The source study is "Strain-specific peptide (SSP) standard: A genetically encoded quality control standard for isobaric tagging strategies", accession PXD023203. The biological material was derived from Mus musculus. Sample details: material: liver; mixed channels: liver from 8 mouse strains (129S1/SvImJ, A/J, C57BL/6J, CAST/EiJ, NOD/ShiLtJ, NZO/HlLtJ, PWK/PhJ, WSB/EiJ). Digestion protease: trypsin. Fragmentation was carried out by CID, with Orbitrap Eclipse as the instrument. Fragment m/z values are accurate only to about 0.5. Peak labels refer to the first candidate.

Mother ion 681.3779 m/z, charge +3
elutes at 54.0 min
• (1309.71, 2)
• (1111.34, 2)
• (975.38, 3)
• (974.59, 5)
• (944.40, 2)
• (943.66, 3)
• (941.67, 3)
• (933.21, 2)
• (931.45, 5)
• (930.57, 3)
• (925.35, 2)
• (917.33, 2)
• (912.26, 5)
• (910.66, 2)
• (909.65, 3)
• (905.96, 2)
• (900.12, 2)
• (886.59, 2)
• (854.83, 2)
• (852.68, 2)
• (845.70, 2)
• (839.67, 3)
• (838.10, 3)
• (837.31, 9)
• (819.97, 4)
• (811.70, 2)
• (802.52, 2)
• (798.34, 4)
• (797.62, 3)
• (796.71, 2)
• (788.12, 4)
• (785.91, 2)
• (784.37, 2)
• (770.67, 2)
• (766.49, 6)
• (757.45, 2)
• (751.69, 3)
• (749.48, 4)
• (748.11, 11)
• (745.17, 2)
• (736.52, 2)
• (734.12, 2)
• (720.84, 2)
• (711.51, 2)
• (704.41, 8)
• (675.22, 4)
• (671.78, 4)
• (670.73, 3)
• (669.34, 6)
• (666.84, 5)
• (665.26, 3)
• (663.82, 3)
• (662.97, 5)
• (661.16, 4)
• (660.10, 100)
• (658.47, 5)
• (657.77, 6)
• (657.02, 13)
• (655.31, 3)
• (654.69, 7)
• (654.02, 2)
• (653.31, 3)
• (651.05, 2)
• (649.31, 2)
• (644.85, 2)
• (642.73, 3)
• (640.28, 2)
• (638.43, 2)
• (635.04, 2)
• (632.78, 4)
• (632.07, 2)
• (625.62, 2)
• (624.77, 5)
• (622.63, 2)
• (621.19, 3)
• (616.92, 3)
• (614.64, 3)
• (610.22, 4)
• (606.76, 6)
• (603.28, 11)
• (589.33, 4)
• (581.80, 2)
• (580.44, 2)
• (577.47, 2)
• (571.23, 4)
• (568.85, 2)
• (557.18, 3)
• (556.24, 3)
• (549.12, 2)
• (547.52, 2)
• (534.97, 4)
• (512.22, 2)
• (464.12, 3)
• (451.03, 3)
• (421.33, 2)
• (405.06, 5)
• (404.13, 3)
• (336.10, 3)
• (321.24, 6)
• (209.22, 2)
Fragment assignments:
y3: 405.06
y5: 603.28
y7: 837.31
y9^2: 556.24
y11^2: 665.26
b1: 404.13
b5: 784.37
b6: 931.45
y6-H2O: 748.11
y11-NH3^2: 657.02
Matches:
- (+304.21)-VPLVAM(+15.99)HHAYVVTER (prob. 99%)
Calculated monoisotopic mass: 2041.1104 Da
Precursor mass error: +0.7 ppm
Cleavages seen: 7 of 14
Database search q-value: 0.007